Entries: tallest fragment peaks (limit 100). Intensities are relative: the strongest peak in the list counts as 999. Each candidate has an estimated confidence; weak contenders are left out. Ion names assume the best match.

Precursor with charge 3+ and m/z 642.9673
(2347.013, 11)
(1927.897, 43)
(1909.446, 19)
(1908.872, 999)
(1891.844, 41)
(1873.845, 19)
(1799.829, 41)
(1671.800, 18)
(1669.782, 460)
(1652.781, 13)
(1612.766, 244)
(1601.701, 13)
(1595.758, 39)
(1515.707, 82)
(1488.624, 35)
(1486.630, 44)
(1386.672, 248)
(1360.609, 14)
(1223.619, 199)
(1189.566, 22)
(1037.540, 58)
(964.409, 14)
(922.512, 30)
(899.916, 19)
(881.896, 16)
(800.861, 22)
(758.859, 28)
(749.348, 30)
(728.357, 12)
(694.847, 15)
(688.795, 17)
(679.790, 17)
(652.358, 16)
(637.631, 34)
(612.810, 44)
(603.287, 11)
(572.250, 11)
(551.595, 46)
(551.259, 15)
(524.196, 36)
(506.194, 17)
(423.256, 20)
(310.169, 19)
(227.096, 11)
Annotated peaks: y2 (310.169); y3 (423.256); b5-NH3 (524.196); b9-H2O++ (572.250); y5 (652.358); b11-H2O++ (679.790); b11++ (688.795); y11-H2O++ (749.348); b13-NH3++ (800.861); b14-H2O++ (881.896); y14++ (899.916); y7 (922.512); y8 (1037.540); y9 (1223.619); y10 (1386.672); b12-H2O (1486.630); y11 (1515.707); y12-NH3 (1595.758); y12 (1612.766); y13-NH3 (1652.781); y13 (1669.782)
Top candidate: QEGPEYWDRNTQIYK
How sure: almost certain
Share of listed intensity explained: 52%
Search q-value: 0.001
From protein: HLA class I histocompatibility antigen, B alpha chain (HLA-B, P01889)
Position in protein: 78-92
Measured neutral mass: 1925.880 Da
Order taken from the database: R9-N10, Y14-K15

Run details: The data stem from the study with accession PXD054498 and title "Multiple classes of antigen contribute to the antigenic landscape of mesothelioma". The origin of the sample is Homo sapiens. Pleural effusion cells lysed; HLA class I complexes immunoprecipitated with W6/32 on Protein A resin, eluted with 10% acetic acid, filtered through a 5 kDa cutoff; Evosep One Whisper 20 SPD, timsTOF Pro 2 DDA with iRT peptides. The sample: material: pleural effusion cells; clinical group: epithelioid malignant pleural mesothelioma; extract: HLA class I peptides (W6/32 immunoprecipitation). Digestion: none; peptides measured without protease treatment. The mass spectrometer was Bruker Daltonics timsTOF series.